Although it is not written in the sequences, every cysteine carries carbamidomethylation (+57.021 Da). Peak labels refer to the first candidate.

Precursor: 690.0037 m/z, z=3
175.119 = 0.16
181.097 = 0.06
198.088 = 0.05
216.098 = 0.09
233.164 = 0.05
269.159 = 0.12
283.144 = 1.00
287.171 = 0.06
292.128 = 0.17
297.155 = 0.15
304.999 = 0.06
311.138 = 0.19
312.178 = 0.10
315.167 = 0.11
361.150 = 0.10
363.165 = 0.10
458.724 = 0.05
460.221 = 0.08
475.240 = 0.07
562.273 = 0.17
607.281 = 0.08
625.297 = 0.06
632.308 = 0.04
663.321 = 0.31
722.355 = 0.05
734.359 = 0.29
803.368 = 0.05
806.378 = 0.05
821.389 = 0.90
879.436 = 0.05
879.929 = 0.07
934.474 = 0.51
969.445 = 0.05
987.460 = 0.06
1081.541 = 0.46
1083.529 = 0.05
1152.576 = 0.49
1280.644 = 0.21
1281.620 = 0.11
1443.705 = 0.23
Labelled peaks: 175.119 [y(1) +R] | 312.178 [y(2) +H] | 475.240 [y(3) +Y] | 562.273 [y(4) +S] | 663.321 [y(5) +T] | 734.359 [y(6) +A] | 821.389 [y(7) +S] | 934.474 [y(8) +L] | 1081.541 [y(9) +F] | 1152.576 [y(10) +A] | 1280.644 [y(11) +Q] | 1443.705 [y(12) +Y] | 722.355 [y(12)^2] | 879.436 [y(16)^2] | 311.138 [b(2) +FY] | 625.297 [b(6)] | 987.460 [b(9) +YQA] | 632.308 [y(11)-17^2] | 607.281 [b(6)-18] | 969.445 [b(9)-18] | 283.144 [a(2)] | 198.088 [int. GGT-18] | 216.098 [int. GGT] | 292.128 [int. YQ] | 315.167 [int. GGTV] | 363.165 [int. YQA]
Match: FYGGTVYQAFLSATSYHR
Confidence in the match: almost certain, 99%
Elemental formula: C97H134N24O27 | Error: +2.1 ppm | Backbone bonds with an ion: 13 of 17 | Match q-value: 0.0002 | Neutral mass: 2066.989 Da | Residues the ladder does not order: F1-Y2, G3-V6

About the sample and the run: The peptides result from digestion with trypsin. Spectra were acquired by HCD fragmentation; the instrument was Q Exactive HF-X.